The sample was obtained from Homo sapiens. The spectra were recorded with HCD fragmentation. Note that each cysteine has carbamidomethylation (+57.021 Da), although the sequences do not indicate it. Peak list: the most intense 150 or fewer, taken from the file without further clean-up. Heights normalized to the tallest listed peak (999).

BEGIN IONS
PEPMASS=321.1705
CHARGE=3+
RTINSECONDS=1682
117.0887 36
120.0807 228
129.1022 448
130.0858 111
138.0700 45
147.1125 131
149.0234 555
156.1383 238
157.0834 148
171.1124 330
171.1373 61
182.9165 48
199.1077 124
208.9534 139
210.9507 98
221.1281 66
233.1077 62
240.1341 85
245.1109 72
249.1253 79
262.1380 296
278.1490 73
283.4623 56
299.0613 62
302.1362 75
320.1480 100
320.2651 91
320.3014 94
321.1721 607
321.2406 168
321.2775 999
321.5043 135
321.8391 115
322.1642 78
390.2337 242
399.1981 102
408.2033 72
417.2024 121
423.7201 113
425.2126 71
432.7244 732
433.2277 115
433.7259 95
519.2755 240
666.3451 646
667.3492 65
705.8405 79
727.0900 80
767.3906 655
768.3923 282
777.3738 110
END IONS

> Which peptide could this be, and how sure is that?
- PPTFEKDK | 99%

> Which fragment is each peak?
y1	147.11
y2	262.14
y3	390.23
y4	519.28
y5	666.35
y6	767.39
y7^2+	432.72
b7^2+	408.20
y1-H2O	129.10
y1-NH3	130.09
y2-NH3	245.11
y7-H2O^2+	423.72
b3-H2O	278.15
b4-H2O	425.21
b7-H2O^2+	399.20
precursor^3+	321.17
int. PT-CO	171.11
int. PT	199.11
Imm-F	120.08
precursor^3+ M+1	321.50
precursor^3+ M+2	321.84
y7^2+ M+1	433.23
y7^2+ M+2	433.73
y5 M+1	667.35
y6 M+1	768.39

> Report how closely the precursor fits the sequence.
Calc. m/z 321.1712, error -2.1 ppm.